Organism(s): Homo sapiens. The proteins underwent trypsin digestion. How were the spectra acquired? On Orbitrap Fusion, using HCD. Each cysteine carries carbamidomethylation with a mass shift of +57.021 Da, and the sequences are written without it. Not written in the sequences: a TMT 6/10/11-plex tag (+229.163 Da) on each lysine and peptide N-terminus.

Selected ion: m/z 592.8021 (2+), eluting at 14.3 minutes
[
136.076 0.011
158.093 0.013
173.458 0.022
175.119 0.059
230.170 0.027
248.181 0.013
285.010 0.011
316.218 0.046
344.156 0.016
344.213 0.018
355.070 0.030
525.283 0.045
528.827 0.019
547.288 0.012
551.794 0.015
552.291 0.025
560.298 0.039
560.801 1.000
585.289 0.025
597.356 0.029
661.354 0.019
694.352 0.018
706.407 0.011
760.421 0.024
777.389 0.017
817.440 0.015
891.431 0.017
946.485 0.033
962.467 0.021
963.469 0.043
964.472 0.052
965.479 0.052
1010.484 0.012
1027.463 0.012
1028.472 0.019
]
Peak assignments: 175.119 = y1 +R, 694.352 = y6, 344.213 = b1 +N, 661.354 = b4 +M(+15.99)GL, 1010.484 = b7 +YGE, 158.093 = y1-NH3, 344.156 = y3-NH3, 777.389 = y7-CH4SO, 597.356 = b4-CH4SO, 760.421 = b5-CH4SO, 817.440 = b6-CH4SO, 946.485 = b7-CH4SO, 316.218 = a1, 560.801 = precursor-CH4SO^2+, 136.076 = immonium Y, 230.170 = tag ion
Plausible peptides:
1. NM(+15.99)GLYGER (prob. 0.90)
Modified residues: oxidation on M2
Monoisotopic mass: 1183.5858 Da
Precursor mass error: +3.2 ppm
Matched intensity: 74%
Backbone bonds with an ion: 4 of 7
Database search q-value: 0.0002
Source protein: Aspartate aminotransferase, mitochondrial (GOT2, P00505)
Location: 280-287
Protein's organism: Homo sapiens
Observed mass: 1183.590 Da
Order not shown by the fragments: G3-L4, Y5-E7